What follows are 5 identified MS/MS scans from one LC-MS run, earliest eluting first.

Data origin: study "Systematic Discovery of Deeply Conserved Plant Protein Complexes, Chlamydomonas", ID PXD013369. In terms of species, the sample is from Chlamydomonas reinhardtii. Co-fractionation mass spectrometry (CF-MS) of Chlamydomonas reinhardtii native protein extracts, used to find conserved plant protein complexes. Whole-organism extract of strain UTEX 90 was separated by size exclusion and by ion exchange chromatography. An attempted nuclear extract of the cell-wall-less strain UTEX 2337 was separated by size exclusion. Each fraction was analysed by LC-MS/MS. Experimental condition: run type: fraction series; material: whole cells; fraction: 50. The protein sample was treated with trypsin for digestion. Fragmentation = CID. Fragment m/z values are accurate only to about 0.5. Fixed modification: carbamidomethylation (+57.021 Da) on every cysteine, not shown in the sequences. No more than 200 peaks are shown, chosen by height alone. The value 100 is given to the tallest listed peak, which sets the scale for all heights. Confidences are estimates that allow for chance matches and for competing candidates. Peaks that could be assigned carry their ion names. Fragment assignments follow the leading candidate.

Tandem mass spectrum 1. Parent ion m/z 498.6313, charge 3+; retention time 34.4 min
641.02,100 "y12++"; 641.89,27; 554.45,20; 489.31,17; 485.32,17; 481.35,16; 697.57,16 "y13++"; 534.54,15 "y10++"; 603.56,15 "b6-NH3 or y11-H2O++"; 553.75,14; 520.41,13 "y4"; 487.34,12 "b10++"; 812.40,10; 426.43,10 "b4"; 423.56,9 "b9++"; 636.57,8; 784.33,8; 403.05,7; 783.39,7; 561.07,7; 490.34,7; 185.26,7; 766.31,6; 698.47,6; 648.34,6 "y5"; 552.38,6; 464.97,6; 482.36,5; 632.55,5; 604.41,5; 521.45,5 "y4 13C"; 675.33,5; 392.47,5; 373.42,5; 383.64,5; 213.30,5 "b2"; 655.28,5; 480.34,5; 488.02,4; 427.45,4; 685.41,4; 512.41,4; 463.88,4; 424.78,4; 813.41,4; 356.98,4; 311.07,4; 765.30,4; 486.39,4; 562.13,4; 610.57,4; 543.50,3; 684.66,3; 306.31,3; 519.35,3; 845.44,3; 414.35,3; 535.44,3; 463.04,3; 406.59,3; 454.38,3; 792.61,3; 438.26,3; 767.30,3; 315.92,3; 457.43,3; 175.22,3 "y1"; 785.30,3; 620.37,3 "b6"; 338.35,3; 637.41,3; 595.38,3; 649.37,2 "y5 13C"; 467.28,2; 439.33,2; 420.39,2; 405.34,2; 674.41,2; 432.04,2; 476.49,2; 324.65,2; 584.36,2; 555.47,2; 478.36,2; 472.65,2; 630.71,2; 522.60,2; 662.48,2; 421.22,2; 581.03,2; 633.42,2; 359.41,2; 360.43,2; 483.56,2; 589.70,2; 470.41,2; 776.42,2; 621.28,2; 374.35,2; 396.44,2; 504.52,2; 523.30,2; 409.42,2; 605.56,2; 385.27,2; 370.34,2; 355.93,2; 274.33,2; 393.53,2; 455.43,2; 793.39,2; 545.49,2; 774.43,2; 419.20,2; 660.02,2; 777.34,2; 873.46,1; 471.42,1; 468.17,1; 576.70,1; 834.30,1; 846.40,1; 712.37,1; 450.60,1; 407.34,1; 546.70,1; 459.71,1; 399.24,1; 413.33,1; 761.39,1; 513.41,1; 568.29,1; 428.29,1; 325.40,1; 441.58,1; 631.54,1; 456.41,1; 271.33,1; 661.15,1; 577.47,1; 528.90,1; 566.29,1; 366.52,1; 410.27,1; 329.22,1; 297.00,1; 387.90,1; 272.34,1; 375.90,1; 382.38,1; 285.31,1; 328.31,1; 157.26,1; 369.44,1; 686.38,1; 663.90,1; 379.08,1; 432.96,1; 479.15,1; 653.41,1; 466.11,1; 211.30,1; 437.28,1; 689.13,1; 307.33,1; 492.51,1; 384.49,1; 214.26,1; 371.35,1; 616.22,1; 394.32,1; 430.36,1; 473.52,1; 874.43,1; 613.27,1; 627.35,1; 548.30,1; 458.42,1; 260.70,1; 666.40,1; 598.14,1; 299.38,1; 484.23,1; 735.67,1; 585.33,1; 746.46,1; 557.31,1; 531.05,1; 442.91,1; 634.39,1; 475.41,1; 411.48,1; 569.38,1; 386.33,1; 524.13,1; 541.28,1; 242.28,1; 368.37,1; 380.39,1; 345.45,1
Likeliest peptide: VLGRPPPGAQFVVR at M+1 (0.99)
Modified residues: none; Calculated monoisotopic mass: 1491.8674 Da; Share of listed intensity explained: 29%

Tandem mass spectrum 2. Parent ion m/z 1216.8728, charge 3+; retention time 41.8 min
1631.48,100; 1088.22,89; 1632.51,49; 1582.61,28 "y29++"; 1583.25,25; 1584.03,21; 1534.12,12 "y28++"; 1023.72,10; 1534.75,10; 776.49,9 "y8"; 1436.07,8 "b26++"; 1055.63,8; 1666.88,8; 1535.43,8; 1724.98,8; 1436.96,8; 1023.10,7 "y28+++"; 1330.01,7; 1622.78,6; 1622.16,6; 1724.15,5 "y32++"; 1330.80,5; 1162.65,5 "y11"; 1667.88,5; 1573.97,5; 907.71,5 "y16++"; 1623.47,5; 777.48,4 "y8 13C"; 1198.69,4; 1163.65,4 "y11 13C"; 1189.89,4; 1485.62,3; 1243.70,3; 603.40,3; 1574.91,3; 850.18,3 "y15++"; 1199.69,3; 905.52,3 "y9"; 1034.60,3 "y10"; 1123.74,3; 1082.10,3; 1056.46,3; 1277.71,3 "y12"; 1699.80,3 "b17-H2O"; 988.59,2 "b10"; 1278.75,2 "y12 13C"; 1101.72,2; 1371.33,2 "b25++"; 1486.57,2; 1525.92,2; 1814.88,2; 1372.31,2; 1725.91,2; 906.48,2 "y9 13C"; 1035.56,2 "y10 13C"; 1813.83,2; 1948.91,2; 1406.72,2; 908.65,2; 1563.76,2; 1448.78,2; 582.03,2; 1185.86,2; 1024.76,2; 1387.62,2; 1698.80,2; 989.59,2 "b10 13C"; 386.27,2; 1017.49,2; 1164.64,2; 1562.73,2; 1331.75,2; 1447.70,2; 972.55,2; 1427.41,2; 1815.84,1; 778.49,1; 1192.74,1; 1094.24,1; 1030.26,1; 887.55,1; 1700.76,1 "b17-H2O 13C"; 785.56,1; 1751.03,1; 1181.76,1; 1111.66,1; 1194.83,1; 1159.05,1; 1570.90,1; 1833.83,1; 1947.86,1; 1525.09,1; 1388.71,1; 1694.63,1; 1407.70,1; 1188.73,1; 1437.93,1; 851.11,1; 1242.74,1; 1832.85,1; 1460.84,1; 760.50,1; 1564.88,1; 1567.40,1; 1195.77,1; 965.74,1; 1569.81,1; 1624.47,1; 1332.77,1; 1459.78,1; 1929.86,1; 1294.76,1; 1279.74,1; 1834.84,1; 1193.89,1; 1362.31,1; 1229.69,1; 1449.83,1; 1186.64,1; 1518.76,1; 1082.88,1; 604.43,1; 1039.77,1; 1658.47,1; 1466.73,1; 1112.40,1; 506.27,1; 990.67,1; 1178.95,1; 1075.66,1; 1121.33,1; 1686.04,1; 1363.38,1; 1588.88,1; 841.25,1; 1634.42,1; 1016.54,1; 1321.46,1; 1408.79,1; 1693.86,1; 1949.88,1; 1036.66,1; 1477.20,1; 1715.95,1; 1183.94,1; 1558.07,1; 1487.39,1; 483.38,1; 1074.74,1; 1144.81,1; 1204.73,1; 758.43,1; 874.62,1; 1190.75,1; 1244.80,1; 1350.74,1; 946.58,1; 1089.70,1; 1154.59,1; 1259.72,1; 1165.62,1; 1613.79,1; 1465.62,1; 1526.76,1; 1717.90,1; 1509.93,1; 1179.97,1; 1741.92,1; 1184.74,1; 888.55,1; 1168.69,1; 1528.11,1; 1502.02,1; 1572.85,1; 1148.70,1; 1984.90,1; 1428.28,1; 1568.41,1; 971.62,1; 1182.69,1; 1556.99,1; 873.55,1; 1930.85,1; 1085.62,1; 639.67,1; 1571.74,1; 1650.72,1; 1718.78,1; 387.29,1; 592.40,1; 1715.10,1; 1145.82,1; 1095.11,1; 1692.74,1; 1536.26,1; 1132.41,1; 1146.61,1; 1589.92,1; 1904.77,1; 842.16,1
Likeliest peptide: AKDAPPPPVDAEAAEEEDDEYEDKEEPSGMGSIK at M+3 (0.99)
Modified residues: none; Calculated monoisotopic mass: 3644.5836 Da; Share of listed intensity explained: 17%

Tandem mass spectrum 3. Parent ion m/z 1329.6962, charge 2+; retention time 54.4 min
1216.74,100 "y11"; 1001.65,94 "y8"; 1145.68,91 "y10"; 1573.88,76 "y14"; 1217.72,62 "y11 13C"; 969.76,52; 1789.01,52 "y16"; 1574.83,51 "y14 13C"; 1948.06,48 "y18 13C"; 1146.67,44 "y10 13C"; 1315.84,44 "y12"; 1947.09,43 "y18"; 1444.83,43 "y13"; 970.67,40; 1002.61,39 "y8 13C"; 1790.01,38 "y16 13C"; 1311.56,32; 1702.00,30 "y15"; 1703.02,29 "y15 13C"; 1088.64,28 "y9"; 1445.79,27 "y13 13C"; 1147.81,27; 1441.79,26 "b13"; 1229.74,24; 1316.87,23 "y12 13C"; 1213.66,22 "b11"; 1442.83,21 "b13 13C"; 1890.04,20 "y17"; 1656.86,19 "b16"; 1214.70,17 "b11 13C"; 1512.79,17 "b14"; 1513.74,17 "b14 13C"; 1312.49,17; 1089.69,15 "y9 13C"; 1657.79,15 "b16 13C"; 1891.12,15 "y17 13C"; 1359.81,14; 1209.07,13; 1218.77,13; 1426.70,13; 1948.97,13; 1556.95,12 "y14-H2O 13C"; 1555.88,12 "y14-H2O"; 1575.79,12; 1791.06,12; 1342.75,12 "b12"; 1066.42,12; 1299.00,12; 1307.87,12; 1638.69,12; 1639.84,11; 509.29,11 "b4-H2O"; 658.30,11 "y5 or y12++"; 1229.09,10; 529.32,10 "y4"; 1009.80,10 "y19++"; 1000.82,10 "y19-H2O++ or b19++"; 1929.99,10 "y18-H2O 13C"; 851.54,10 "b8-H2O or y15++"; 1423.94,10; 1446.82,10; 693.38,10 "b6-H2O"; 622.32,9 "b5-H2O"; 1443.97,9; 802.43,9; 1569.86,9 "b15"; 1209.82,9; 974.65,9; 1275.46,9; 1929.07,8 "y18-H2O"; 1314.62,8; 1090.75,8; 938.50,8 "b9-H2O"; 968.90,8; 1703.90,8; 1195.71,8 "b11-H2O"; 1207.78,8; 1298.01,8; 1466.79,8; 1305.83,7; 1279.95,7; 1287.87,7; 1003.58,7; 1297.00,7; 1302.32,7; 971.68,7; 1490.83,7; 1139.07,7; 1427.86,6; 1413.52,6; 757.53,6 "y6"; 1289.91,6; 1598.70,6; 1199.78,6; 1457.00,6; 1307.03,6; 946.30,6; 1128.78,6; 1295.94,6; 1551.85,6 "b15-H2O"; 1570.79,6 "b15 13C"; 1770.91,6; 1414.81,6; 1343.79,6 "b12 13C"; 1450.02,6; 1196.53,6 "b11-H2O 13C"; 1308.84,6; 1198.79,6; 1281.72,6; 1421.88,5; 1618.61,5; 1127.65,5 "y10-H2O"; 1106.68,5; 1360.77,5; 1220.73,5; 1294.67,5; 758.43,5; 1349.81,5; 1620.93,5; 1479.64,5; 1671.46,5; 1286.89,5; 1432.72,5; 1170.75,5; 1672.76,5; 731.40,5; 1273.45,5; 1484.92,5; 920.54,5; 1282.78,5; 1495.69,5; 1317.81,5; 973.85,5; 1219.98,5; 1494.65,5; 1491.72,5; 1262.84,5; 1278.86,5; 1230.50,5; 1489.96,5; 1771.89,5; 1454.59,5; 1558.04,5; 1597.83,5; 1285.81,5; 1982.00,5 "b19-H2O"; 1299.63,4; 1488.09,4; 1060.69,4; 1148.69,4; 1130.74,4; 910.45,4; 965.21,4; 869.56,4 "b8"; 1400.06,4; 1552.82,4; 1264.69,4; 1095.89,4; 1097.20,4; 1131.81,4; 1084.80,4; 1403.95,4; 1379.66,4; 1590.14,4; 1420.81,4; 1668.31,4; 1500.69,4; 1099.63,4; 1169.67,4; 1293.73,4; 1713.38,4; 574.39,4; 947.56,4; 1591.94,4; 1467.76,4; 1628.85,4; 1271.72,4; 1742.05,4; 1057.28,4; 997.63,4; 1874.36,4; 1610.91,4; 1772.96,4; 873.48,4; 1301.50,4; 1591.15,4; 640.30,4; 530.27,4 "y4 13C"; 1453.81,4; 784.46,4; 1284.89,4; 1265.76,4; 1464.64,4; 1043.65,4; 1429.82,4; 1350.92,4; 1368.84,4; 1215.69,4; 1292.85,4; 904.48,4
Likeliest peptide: SIYYLAGTSKEEVAGSPFVEQLLR at M+1 (0.99)
Modified residues: none; Calculated monoisotopic mass: 2656.3748 Da; Share of listed intensity explained: 58%

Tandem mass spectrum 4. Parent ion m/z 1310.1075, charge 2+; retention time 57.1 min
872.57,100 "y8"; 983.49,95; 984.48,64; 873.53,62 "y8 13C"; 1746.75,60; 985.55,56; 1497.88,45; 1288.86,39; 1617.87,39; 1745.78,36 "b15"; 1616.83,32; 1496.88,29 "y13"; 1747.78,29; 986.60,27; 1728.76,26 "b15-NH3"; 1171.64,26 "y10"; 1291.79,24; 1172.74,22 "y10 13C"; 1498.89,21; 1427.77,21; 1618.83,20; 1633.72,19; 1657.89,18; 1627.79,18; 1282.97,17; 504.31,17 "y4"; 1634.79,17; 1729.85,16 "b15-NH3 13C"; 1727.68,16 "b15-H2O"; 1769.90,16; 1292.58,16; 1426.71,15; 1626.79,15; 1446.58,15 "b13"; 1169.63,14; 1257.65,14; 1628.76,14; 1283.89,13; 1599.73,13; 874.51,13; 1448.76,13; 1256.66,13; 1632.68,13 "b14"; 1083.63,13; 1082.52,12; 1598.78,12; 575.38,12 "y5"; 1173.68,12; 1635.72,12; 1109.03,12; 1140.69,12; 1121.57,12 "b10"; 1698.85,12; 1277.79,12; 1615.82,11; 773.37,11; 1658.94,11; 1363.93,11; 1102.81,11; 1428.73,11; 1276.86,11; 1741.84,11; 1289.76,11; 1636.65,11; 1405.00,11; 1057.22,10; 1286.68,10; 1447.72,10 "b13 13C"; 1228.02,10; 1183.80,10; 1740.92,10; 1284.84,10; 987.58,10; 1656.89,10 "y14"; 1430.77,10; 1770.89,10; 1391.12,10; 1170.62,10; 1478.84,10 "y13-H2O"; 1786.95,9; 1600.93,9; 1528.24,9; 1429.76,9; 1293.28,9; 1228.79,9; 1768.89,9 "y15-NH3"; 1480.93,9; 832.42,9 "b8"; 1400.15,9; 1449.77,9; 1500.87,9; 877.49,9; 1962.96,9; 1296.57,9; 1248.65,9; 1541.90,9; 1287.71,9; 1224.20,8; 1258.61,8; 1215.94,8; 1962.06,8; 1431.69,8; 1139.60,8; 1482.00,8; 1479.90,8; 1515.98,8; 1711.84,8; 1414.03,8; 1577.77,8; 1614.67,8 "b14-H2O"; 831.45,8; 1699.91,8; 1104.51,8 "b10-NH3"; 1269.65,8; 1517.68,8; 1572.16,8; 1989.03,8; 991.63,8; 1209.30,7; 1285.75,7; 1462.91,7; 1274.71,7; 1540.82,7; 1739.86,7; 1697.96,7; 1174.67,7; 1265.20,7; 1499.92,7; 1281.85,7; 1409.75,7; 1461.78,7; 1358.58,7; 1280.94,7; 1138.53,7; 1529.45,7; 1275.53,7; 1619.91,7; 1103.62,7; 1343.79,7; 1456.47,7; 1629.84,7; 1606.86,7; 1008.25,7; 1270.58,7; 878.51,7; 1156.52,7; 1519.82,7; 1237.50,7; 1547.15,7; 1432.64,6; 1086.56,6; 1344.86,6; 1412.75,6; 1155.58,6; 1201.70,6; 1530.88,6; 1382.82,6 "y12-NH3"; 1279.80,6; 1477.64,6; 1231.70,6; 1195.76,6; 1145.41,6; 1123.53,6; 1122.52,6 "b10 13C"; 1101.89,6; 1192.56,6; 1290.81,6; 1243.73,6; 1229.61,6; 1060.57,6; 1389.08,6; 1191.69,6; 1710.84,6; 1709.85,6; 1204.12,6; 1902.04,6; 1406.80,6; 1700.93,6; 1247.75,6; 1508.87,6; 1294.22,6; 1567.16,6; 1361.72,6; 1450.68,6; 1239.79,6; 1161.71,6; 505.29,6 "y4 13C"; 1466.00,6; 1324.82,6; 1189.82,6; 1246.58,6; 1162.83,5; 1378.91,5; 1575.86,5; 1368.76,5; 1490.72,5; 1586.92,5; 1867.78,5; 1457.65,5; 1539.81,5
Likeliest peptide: EAVDSQSDECPVEWLPAEAPLFK at M+2 (0.90)
Modified residues: only the fixed ones; Calculated monoisotopic mass: 2616.2054 Da; Share of listed intensity explained: 20%

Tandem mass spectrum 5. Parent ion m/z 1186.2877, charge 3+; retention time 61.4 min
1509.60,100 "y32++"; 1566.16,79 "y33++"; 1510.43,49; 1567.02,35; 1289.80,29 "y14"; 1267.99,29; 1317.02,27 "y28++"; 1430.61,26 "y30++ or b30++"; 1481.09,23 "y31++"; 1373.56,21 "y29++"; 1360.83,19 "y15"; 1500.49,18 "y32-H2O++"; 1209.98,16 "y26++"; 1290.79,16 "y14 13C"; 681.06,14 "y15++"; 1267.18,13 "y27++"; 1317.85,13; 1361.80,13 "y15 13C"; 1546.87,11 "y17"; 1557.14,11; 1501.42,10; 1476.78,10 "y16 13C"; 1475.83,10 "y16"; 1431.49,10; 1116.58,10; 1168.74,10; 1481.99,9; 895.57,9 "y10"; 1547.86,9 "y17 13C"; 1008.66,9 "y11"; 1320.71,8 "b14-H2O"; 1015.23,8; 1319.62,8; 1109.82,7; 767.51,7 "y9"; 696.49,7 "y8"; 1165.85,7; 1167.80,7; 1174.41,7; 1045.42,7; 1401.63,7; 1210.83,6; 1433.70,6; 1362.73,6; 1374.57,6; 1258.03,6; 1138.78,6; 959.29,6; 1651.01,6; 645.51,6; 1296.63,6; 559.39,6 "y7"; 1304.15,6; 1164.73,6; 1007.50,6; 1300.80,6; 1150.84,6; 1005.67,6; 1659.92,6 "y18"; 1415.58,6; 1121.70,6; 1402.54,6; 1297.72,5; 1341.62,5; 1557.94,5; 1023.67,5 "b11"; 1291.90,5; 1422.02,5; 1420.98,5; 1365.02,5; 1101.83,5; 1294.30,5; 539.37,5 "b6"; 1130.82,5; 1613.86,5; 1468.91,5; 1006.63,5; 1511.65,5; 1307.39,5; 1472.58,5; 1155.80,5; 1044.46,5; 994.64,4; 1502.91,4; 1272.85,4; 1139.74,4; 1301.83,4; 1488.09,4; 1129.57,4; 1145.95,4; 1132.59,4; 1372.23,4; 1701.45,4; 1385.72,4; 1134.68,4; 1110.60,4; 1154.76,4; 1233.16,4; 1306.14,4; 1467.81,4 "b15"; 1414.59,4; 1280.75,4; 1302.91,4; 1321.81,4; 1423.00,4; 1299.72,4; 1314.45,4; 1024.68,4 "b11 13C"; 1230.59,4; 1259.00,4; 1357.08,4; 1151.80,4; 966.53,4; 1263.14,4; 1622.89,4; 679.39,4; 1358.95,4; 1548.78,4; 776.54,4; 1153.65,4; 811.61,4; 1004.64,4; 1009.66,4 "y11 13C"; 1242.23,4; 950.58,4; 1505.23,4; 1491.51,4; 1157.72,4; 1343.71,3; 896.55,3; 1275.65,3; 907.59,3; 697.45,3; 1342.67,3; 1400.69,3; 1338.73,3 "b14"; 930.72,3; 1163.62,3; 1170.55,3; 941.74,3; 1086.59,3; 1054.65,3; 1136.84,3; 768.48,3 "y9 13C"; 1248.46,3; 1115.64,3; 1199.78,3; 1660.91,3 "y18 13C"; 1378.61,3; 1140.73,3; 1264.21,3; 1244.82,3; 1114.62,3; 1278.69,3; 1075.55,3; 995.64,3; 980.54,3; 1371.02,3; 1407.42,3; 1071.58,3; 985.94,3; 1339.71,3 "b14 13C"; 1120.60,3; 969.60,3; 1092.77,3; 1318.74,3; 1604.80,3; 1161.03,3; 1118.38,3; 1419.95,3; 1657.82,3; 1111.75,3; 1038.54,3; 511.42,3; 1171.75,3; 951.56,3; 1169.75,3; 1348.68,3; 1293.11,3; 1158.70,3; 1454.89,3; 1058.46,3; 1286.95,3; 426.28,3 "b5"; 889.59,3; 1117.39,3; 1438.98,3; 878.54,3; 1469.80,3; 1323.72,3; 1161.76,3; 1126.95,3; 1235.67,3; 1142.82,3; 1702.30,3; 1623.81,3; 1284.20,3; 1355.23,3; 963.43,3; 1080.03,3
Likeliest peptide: GPTGIIGTNLVDAEETAGSLLADAPALLQAHGAAAGGR at M+1 (0.95)
Modified residues: none; Calculated monoisotopic mass: 3554.8329 Da; Share of listed intensity explained: 40%